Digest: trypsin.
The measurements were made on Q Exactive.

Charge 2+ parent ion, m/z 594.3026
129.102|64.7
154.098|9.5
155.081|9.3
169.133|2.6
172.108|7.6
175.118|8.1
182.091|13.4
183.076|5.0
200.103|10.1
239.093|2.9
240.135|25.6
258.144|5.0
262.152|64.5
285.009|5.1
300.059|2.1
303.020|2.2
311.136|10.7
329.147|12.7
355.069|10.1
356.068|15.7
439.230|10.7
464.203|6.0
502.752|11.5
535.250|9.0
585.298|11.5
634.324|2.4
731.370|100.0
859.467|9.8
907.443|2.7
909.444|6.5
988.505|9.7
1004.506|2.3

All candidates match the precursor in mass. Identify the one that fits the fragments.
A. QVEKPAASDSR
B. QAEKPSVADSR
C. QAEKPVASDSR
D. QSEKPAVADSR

C. How many b and y ions match? 4 for A, 8 for B, 10 for C and 2 for D.

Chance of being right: 99%
Annotation:
| m/z | ion |
|---|---|
| 175.118 | y1 |
| 262.152 | y2 |
| 464.203 | y4 |
| 535.250 | y5 |
| 634.324 | y6 |
| 731.370 | y7 |
| 859.467 | y8 |
| 988.505 | y9 |
| 200.103 | b2 |
| 329.147 | b3 |
| 182.091 | b2-H2O |
| 183.076 | b2-NH3 |
| 311.136 | b3-H2O |
| 439.230 | b4-H2O |
| 909.444 | b9-NH3 |
| 172.108 | a2 |
| 585.298 | precursor-H2O^2 |
| 240.135 | internal EK-H2O |
| 258.144 | internal EK |